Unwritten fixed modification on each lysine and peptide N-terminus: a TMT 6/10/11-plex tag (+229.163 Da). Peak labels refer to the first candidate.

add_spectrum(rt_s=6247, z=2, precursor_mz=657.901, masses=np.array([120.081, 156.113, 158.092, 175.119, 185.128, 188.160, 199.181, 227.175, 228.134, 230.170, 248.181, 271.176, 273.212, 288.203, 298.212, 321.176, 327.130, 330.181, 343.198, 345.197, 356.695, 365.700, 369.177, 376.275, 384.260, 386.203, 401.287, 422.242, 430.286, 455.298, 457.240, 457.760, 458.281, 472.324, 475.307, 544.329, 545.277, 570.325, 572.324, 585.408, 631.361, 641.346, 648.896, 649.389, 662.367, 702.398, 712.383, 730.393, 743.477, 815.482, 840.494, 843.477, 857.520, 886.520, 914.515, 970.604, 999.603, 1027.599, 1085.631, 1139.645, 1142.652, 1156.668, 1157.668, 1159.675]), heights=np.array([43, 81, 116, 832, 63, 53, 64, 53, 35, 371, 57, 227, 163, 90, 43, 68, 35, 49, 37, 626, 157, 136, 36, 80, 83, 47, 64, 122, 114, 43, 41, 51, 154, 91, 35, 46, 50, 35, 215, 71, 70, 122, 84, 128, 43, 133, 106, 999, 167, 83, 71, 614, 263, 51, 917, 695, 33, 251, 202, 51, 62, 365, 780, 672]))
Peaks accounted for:
y1-NH3+: 158.092
y1+: 175.119
internal-AL: 185.128
internal-LL-CO: 199.181
internal-LL: 227.175
internal-LN: 228.134
tag ion: 230.170
y2-NH3+: 271.176
y2+: 288.203
internal-LAL: 298.212
internal-SALA: 343.198
b1+: 345.197
y3-NH3+: 384.260
internal-LNSA: 386.203
y3+: 401.287
a2+: 430.286
y4-NH3+: 455.298
b2+: 458.281
y4+: 472.324
a3+: 544.329
b3+: 572.324
y5+: 585.408
b4-H2O+: 641.346
prec-H2O++: 648.896
prec-NH3++: 649.389
a5+: 702.398
b5-H2O+: 712.383
b5+: 730.393
y7+: 743.477
a6+: 815.482
y8-NH3+: 840.494
b6+: 843.477
y8+: 857.520
a7+: 886.520
b7+: 914.515
y9+: 970.604
a8+: 999.603
b8+: 1027.599
Rank 1: DLNSALALLR
Confidence in the match: secure
Formula: C55[13C]4H104N15[15N]O17 | Monoisotopic mass: 1313.7870 Da | Cleavages seen: 8 of 9 | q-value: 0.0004 | Source protein: Karst, isoform E (kst, A8JNJ6) | Organism: Drosophila melanogaster | Neutral mass: 1313.787 Da | Stretches of unproven order: S4-A5

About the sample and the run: Organism of origin: Drosophila melanogaster. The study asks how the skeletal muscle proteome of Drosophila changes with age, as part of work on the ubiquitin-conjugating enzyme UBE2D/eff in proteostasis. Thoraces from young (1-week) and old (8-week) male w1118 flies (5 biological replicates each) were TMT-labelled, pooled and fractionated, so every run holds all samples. Conditions of this sample: run type: fraction series; strain: w1118; material: thorax (skeletal muscle), male; mixed conditions: age 1 week and 8 weeks; fraction: 8. Digest: trypsin. Spectra were acquired by HCD fragmentation; the instrument was Orbitrap Fusion.